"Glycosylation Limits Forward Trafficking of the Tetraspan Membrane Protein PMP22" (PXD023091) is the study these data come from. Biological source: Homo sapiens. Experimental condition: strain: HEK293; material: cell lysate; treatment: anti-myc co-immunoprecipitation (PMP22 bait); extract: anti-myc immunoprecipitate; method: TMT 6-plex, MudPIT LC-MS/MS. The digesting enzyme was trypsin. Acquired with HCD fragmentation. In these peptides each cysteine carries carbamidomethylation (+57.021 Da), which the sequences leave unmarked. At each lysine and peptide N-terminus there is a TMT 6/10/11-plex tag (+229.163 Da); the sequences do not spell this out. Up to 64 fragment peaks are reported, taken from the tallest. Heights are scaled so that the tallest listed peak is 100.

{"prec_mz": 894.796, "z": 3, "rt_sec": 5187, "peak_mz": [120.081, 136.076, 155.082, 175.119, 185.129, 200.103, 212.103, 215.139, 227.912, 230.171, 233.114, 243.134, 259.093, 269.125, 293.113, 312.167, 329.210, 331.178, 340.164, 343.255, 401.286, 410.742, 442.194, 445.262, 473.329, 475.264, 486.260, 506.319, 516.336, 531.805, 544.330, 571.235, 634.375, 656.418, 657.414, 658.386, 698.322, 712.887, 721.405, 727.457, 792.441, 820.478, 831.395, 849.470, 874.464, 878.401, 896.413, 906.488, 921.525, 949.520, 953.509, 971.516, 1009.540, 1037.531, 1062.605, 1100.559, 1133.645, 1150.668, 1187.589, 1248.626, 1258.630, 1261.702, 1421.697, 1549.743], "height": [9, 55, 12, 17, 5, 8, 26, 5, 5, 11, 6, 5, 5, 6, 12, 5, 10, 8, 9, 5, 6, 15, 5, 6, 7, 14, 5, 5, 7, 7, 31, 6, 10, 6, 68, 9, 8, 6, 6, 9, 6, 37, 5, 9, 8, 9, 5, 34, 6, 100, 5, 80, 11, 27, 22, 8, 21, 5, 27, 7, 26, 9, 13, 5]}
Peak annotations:
175.12 → y1
401.29 → y3
658.39 → y5
874.46 → y7
971.52 → y8
486.26 → y8 2+
1100.56 → y9
1187.59 → y10
1258.63 → y11
1421.70 → y12
1549.74 → y13
445.26 → b2
544.33 → b3
657.41 → b4
820.48 → b5
949.52 → b6
1062.61 → b7
1133.65 → b8
1261.70 → b9
953.51 → y8-H2O
516.34 → a3
921.53 → a6
185.13 → LA internal
200.10 → AQ internal
215.14 → EL-CO internal
243.13 → EL internal
293.11 → YE internal
442.19 → PSEQ internal
571.24 → PSEQE internal
136.08 → Imm-Y
230.17 → intact tag
Suggested sequence: TNVLYELAQYASEPSEQELLR
Estimated confidence: high
PTMs: only the fixed ones; Elemental formula: C116[13C]4H189N28[15N]O40; Theoretical neutral mass: 2681.3751 Da; Intensity explained: 67%; Bond coverage: 16 of 20; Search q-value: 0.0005; Protein: NADPH--cytochrome P450 reductase (POR, P16435); Position in protein: 383-403; Order not shown by the fragments: T1-N2, S15-E16, Q17-E18